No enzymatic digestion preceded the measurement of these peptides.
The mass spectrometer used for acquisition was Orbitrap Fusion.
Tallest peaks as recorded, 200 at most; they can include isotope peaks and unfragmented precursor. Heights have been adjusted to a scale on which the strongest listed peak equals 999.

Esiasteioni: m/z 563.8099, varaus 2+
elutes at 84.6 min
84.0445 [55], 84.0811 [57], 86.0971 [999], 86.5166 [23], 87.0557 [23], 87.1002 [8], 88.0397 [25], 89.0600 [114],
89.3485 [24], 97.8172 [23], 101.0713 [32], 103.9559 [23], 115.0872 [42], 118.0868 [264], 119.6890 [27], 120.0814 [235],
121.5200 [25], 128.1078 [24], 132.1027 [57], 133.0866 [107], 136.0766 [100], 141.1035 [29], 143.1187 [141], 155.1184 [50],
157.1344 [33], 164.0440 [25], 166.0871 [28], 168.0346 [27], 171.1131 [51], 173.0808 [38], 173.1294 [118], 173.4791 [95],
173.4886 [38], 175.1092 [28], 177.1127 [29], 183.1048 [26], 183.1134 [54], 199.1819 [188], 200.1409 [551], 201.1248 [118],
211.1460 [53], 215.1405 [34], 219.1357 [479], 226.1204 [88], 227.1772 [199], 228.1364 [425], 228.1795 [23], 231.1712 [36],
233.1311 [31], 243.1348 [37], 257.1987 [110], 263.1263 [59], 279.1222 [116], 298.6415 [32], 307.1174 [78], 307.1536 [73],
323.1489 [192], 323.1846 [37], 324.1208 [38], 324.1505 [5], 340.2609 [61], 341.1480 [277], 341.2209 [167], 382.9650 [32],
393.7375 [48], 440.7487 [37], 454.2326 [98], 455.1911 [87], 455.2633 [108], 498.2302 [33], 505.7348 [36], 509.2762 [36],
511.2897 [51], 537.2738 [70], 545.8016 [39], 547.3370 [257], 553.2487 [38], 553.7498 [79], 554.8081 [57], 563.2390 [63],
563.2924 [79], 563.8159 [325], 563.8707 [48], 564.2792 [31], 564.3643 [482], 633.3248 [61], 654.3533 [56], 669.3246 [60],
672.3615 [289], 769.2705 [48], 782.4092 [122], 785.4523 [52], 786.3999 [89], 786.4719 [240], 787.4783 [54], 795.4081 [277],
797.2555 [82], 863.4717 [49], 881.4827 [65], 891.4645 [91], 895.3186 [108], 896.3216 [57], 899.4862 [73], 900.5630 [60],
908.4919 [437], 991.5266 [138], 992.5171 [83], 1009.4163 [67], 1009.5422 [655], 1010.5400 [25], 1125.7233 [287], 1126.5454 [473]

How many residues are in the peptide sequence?
The peptide has 10 residues.

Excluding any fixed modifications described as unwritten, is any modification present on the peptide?
No, there is none to report.

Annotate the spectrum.
118.0868 y1, 219.1357 y2, 672.3615 y6, 786.3999 y7, 899.4862 y8, 228.1364 b2, 341.2209 b3, 455.2633 b4, 795.4081 b7, 908.4919 b8, 1009.5422 b9, 201.1248 y2-H2O, 654.3533 y6-H2O, 881.4827 y8-H2O, 891.4645 b8-NH3, 991.5266 b9-H2O, 992.5171 b9-NH3, 87.0557 a1, 200.1409 a2, 554.8081 precursor-H2O²⁺, 563.8159 precursor²⁺, 199.1819 int. II-CO, 215.1405 int. LT, 226.1204 int. PQ, 227.1772 int. II, 341.1480 int. PQD, 454.2326 int. PQDL, 455.1911 int. NPQD, 84.0445 Q-NH3 immonium, 86.0971 L/I immonium, 88.0397 D immonium, 101.0713 Q immonium, 87.1002 L/I immonium isotope, 228.1795 int. II isotope, 1010.5400 b9 isotope

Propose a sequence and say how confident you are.
NIINPQDLTV
Match probability: 0.99

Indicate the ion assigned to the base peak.
The signal at m/z 86.0971 is annotated L/I immonium: the immonium ion of leucine or isoleucine.

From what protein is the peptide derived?
Transcription factor TFIIIB component B'' homolog (BDP1, A6H8Y1), residues 2261 to 2270.